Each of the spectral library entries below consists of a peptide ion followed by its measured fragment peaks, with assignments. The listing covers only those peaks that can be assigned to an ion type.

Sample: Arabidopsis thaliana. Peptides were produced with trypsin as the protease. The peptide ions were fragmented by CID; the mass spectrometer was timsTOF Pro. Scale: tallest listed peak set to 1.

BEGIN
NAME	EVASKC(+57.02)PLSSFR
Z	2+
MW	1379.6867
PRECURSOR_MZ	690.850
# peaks
387.1826|0.04 b4
409.2221|0.02 y3
532.2780|0.01 y9-H2O²⁺
541.2870|0.04 y9²⁺
568.2938|0.01 y10-NH3²⁺
609.3439|0.01 y5
626.3242|0.01 y11²⁺
657.3128|0.03 b6-H2O
675.3236|0.04 b6
681.8545|0.07 p-H2O²⁺
706.3943|0.22 y6
866.4243|0.05 y7
994.5311|0.02 y8
1081.5629|0.04 y9
1152.5940|0.09 y10
1380.7152|1.00 p
END
Posterior probability: 99%

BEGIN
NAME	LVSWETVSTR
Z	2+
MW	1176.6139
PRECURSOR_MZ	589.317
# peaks
213.1635|0.05 b2
300.2005|0.04 b3
363.1994|0.10 y3
431.2126|0.08 y7-NH3²⁺
439.7262|0.05 y7²⁺
462.2688|0.05 y4
474.2395|0.08 y8-H2O²⁺
483.2444|0.04 y8²⁺
545.3088|0.03 y5-H2O
563.3223|0.46 y5
674.3621|0.05 y6-H2O
692.3670|0.60 y6
716.3792|0.05 b6
878.4504|0.42 y7
947.4813|0.03 y8-H2O
965.4752|1.00 y8
1064.5546|0.06 y9
END
Posterior probability: 99%